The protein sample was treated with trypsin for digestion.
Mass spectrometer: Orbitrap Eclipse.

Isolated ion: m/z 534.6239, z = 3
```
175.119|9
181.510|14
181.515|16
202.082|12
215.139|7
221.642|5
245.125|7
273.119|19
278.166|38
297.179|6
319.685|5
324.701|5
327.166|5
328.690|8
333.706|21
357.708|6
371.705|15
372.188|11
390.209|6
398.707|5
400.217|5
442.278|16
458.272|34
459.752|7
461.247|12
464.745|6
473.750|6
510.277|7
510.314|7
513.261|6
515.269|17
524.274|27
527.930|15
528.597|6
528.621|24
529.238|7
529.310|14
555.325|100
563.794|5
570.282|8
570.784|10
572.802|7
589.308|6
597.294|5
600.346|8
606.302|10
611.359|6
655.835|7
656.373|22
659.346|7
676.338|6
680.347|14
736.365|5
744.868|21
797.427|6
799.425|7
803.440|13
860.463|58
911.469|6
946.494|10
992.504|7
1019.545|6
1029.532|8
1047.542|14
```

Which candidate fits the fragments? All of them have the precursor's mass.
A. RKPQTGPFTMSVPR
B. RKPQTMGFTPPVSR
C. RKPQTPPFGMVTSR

Final answer: B, RKPQTMGFTPPVSR. Tally of matched b and y ions: 7 for A, 18 for B and 4 for C.

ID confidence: very high, 99%
What each peak is: 175.119 is y1; 245.125 is y2-NH3; 278.166 is y5^2; 297.179 is b5-H2O^2; 319.685 is y6-H2O^2; 327.166 is internal PQT; 328.690 is y6^2; 371.705 is b6^2; 400.217 is b7^2; 458.272 is y4; 464.745 is b8-H2O^2; 473.750 is b8^2; 510.314 is b4; 515.269 is b9-H2O^2; 524.274 is b9^2; 528.621 is precursor-H2O^3; 555.325 is y5; 563.794 is b10-H2O^2; 572.802 is b10^2; 611.359 is b5; 656.373 is y6; 799.425 is b7; 803.440 is y7; 860.463 is y8; 946.494 is b8; 1019.545 is a9; 1029.532 is b9-H2O; 1047.542 is b9
Further peaks fit a co-eluting peptide: SGGAVANGGGGGGTASPLGR/3 at m/z 533.93, with 202.082 is b3; 273.119 is b4; 372.188 is b5; 442.278 is y4; 529.310 is y5; 600.346 is y6